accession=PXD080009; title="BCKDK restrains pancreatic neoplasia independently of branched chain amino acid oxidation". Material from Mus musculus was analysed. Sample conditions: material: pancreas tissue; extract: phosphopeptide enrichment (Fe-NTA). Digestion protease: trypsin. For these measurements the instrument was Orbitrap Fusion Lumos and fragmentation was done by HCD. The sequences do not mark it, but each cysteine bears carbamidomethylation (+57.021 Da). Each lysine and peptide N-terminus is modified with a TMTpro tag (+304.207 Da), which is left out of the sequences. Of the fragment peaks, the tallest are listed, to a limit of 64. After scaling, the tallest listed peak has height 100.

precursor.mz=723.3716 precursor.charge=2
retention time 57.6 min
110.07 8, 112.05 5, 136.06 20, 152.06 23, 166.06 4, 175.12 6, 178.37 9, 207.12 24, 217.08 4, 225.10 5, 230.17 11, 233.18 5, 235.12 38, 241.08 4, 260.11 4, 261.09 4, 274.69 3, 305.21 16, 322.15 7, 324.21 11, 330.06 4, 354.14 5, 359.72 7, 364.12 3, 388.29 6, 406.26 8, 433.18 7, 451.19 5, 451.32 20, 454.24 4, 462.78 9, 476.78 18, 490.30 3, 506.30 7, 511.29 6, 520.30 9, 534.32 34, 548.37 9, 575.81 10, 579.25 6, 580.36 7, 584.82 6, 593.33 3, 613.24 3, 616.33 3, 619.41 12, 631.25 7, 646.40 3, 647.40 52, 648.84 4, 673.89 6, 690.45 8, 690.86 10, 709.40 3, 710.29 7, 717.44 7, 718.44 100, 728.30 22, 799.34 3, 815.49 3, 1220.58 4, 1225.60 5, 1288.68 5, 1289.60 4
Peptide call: TQLAPHSEQM (high, 99%)
Molecular formula: C55[13C]7H101N15[15N]2O20S | Calculated monoisotopic mass: 1444.7305 Da | Precursor mass error: -1.3 ppm | Bond coverage: 9 of 9 | Protein match: Apolipoprotein A-I (Apoa1, Q00623) | Termini: one end was not made by the enzyme
Ions assigned:
| m/z | ion |
|---|---|
| 110.07 | imm H |
| 207.12 | internal PH-CO |
| 217.08 | internal SE |
| 225.10 | internal HS |
| 235.12 | internal PH |
| 260.11 | y2-H2O |
| 261.09 | y2-NH3 |
| 305.21 | whole tag |
| 322.15 | internal PHS |
| 354.14 | internal HSE |
| 406.26 | b1 |
| 451.19 | internal PHSE |
| 476.78 | b6²⁺ |
| 511.29 | b7-H2O²⁺ |
| 520.30 | b7²⁺ |
| 534.32 | b2 |
| 575.81 | b8-H2O²⁺ |
| 579.25 | internal PHSEQ |
| 584.82 | b8²⁺ |
| 613.24 | y5-H2O |
| 619.41 | a3 |
| 631.25 | y5 |
| 647.40 | b3 |
| 648.84 | b9²⁺ |
| 690.45 | a4 |
| 710.29 | y6-H2O |
| 718.44 | b4 |
| 728.30 | y6 |
| 799.34 | y7 |
| 815.49 | b5 |